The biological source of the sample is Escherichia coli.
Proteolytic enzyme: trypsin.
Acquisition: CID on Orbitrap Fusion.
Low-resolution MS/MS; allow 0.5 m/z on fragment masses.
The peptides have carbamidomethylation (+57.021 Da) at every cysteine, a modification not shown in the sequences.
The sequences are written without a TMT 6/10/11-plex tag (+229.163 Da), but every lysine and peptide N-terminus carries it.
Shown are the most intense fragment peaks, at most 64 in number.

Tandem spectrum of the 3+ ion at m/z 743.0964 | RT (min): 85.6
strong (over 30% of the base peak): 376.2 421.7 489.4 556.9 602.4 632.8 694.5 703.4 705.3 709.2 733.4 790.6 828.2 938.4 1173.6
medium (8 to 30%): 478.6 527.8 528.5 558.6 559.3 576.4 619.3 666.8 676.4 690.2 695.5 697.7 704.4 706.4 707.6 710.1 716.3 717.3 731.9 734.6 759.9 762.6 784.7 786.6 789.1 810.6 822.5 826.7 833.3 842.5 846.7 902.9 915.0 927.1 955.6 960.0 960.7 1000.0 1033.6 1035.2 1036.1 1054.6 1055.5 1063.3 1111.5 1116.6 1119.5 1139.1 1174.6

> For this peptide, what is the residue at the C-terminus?
K (lysine).

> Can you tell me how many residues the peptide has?
The peptide has 16 residues.

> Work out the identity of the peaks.
376.2 [y1] | 576.4 [y3] | 833.3 [y5] | 1116.6 [y7] | 1173.6 [y8] | 705.3 [b5] | 842.5 [b6] | 421.7 [b6 2+] | 955.6 [b7] | 1054.6 [b8] | 527.8 [b8 2+] | 1111.5 [b9] | 697.7 [b11 2+] | 826.7 [b13 2+ or y12-H2O 2+] | 706.4 [b5 M+1] | 1055.5 [b8 M+1] | 1174.6 [y8 M+1]

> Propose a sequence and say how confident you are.
TVAGFHLVGPWEQTVK 0.99

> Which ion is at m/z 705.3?
It is b5 at m/z 705.3: the first 5 residues (TVAGF), charge 1+.

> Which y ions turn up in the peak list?
y1, y3, y5, y7 and y8.

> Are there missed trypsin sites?
Count: 0.